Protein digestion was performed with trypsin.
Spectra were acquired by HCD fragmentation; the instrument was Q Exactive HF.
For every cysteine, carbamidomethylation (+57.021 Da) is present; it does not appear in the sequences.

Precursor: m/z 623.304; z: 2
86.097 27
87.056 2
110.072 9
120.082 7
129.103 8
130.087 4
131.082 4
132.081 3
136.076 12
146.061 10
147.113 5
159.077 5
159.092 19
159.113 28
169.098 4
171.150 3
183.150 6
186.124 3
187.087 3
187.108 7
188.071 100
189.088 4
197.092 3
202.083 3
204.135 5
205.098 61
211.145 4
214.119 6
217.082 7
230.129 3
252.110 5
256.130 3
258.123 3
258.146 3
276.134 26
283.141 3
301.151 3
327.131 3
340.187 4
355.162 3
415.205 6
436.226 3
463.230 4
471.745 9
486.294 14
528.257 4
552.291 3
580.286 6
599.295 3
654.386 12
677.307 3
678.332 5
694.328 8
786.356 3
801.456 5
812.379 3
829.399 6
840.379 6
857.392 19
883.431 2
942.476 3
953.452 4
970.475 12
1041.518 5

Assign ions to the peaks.
* 205.10 = y1
* 276.13 = y2
* 159.08 = b2
* 580.29 = b6
* 694.33 = b7
* 857.39 = b8
* 970.48 = b9
* 1041.52 = b10
* 187.09 = y1-H2O
* 258.12 = y2-H2O
* 786.36 = y6-NH3
* 677.31 = b7-NH3
* 953.45 = b9-NH3
* 131.08 = a2
* 552.29 = a6
* 829.40 = a8
* 942.48 = a9
* 252.11 = HN internal
* 528.26 = IHNY internal
* 86.10 = immonium L/I
* 87.06 = immonium N
* 110.07 = immonium H
* 136.08 = immonium Y
* 159.09 = immonium W

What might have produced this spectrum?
{"ASGNIHNYLAW": "99%"}

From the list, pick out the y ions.
y1 and y2.